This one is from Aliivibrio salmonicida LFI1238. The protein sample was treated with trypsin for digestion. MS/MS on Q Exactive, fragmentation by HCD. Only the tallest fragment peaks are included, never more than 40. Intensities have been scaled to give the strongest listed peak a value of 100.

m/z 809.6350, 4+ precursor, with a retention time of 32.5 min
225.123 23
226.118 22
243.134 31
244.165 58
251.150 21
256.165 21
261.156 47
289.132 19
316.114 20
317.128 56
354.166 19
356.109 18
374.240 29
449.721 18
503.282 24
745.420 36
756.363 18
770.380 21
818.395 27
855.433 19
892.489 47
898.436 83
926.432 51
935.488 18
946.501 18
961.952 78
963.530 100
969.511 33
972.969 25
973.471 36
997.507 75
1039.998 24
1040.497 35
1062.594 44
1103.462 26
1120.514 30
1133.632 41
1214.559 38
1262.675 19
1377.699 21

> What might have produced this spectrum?
AALENRDQVC[Carbamidomethyl]GVASEEEDEAVAFNKELNK, 99%

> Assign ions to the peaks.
[(225.12, "LE-H2O internal"), (243.13, "LE internal"), (256.17, "b3"), (261.16, "y2"), (316.11, "DEA internal"), (317.13, "VC[Carbamidomethyl]G internal"), (374.24, "y3"), (449.72, "b8++"), (503.28, "y4"), (745.42, "y6"), (770.38, "b7"), (818.40, "y14++"), (892.49, "y7"), (898.44, "b8"), (926.43, "y16++"), (946.50, "y8-NH3"), (961.95, "y17++"), (963.53, "y8"), (969.51, "a9"), (997.51, "b9"), (1040.00, "y19++"), (1040.50, "y19++ M+1"), (1062.59, "y9"), (1133.63, "y10"), (1214.56, "b11"), (1262.68, "y11"), (1377.70, "y12")]